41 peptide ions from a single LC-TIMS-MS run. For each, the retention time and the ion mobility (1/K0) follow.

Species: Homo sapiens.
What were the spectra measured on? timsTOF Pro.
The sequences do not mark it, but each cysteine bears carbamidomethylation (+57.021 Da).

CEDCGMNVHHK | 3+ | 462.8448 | 2.1 min | 0.769
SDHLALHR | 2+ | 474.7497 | 11.0 min | 0.809
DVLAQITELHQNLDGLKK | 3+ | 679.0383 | 71.3 min | 0.919
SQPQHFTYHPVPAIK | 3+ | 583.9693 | 36.1 min | 0.927
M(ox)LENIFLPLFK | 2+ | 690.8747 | 97.8 min | 0.988
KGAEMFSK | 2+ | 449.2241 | 13.1 min | 0.792
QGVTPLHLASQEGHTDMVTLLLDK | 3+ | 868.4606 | 75.7 min | 1.027
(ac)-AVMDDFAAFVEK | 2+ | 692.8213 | 88.0 min | 0.983
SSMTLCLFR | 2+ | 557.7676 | 63.9 min | 0.894
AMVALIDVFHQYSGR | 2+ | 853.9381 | 80.0 min | 1.122
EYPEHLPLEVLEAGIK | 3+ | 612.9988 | 79.4 min | 0.861
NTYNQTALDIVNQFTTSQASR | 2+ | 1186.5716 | 81.4 min | 1.257
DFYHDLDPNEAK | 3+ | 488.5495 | 48.4 min | 0.783
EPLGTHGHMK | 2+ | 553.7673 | 3.5 min | 0.879
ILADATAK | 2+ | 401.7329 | 21.1 min | 0.758
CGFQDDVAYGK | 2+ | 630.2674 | 38.7 min | 0.958
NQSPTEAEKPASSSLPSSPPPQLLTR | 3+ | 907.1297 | 52.4 min | 0.994
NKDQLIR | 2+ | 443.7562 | 7.0 min | 0.795
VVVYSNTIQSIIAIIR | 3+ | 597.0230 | 103.2 min | 0.865
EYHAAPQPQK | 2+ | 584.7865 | 12.6 min | 0.872
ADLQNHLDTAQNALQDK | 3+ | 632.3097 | 42.4 min | 0.860
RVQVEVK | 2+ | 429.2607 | 10.3 min | 0.806
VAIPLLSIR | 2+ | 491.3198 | 76.5 min | 0.852
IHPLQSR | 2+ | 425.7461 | 8.6 min | 0.809
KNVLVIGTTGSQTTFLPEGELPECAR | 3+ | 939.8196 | 73.1 min | 1.017
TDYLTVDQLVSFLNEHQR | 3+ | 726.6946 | 93.9 min | 0.943
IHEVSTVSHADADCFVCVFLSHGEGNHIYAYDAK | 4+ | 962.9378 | 69.6 min | 1.107
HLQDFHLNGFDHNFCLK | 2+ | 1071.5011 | 59.9 min | 1.257
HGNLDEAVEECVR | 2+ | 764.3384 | 36.6 min | 1.010
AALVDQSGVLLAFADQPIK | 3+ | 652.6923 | 90.6 min | 0.952
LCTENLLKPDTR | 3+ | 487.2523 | 41.2 min | 0.851
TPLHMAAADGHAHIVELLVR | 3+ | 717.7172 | 57.8 min | 0.990
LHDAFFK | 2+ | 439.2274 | 31.9 min | 0.806
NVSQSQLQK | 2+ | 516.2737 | 15.1 min | 0.850
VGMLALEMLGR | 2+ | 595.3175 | 79.3 min | 0.919
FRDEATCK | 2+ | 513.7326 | 2.6 min | 0.830
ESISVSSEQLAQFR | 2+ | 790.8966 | 58.5 min | 1.054
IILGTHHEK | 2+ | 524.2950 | 8.6 min | 0.878
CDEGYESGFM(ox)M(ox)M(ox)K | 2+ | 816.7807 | 33.2 min | 1.027
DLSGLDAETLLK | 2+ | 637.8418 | 74.1 min | 0.970
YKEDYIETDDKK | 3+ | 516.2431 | 22.4 min | 0.807